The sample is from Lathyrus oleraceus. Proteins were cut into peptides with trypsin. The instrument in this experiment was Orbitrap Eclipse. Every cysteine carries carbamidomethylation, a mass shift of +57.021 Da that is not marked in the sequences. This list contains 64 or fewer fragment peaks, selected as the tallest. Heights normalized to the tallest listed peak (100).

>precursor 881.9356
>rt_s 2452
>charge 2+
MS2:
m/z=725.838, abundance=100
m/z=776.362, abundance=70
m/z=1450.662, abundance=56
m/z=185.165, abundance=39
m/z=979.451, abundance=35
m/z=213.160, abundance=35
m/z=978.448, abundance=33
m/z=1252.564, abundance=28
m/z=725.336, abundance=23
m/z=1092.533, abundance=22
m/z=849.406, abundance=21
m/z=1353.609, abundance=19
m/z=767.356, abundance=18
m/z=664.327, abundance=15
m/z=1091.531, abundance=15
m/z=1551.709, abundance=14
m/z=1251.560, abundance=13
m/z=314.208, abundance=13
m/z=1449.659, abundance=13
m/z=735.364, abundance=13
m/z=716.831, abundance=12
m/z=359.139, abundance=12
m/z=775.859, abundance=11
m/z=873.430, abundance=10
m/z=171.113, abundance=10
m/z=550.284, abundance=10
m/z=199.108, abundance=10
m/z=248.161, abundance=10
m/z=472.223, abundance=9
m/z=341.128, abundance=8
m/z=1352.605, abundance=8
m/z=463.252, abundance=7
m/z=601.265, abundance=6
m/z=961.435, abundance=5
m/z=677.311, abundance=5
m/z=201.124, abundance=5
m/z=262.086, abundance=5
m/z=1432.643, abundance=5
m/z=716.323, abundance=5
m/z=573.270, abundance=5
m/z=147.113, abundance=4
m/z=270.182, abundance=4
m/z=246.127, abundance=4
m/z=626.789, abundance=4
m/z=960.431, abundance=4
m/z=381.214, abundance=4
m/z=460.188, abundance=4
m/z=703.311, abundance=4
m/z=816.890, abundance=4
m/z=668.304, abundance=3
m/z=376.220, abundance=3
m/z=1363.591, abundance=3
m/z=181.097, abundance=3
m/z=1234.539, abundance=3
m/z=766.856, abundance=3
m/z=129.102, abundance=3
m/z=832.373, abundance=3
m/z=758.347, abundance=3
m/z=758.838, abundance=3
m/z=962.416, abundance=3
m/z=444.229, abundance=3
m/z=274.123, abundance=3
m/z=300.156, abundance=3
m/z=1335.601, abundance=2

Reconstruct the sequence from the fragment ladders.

Precursor m/z = 881.9356, charge = 2+, neutral mass = 1761.857 Da.

y ladder, read from the C-terminal end, beginning with water plus a proton (19.018):
y1 147.113: +128.095 = K
y2 248.161: +101.048 = T
y3 376.220: +128.059 = Q
y4 463.252: +87.032 = S
y5 550.284: +87.032 = S
y6 664.327: +114.043 = N
y7 735.364: +71.037 = A
y8 849.406: +114.042 = N
y9 978.448: +129.042 = E
y10 1091.531: +113.083 = L/I
y11 1251.560: +160.029 = C(+57.02)
y12 1352.605: +101.045 = T
y13 1449.659: +97.054 = P
Step from the final y ion to the whole peptide (MH+): 313.20 = a stretch of undetermined residues

b ladder as read from the N-terminus, with a proton (1.007) as the base:
b2 213.160: +212.153 = perhaps L/I + V (order unknown)
b3 314.208: +101.048 = T

That gives [gap 212.153]TPTCLENANSSQTK; these steps do not settle the rest. Read L as L or I.

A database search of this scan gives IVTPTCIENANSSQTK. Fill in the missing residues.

Gap 212.153 -> IV (212.152)
Its calculated mass is 1761.857 Da, and the precursor gives 1761.857.

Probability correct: 0.99
Fragment ions:
129.102 y1-H2O
147.113 y1
171.113 int. TP-CO
181.097 int. TP-H2O
185.165 a2
199.108 int. TP
201.124 int. VT
213.160 b2
246.127 int. CI-CO
248.161 y2
262.086 int. TC
274.123 int. CI
300.156 int. TPT
314.208 b3
341.128 int. PTC-H2O
359.139 int. PTC
376.220 y3
460.188 int. TPTC
463.252 y4
472.223 int. PTCI
550.284 y5
601.265 int. PTCIE
664.327 y6
725.336 y13^2
735.364 y7
766.856 y14-H2O^2
775.859 y14^2
832.373 y8-NH3
849.406 y8
873.430 p-NH3^2
960.431 y9-H2O
978.448 y9
979.451 y9 iso1
1091.531 y10
1234.539 y11-NH3
1251.560 y11
1352.605 y12
1432.643 y13-NH3
1449.659 y13